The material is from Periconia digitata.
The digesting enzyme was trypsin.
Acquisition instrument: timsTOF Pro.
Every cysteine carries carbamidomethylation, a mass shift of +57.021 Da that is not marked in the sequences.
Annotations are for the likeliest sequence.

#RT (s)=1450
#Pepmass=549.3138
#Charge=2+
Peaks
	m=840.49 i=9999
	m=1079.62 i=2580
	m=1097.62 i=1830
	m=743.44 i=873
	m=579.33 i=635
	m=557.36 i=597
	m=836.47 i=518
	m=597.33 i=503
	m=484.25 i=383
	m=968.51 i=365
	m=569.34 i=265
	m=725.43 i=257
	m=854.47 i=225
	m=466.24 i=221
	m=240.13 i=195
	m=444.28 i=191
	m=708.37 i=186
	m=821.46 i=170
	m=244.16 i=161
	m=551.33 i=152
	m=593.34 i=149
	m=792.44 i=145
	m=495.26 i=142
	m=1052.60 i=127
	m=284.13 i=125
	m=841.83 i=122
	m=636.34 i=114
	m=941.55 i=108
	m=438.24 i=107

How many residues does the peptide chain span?
9 residues long.

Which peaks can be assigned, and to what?
y2+ (244.16), y4+ (444.28), y5+ (557.36), y6+ (743.44), y7+ (840.49), b7+ (854.47), y6-H2O+ (725.43), b2-H2O+ (240.13), b5-H2O+ (636.34), b7-H2O+ (836.47), prec+ (1097.62), internal PWIS (484.25)

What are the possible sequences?
EKPWISLPK
Certainty: firm

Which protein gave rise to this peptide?
40S ribosomal protein S4 (PDIGIT_LOCUS10847, A0A9W4XXG3), residues 231 to 239.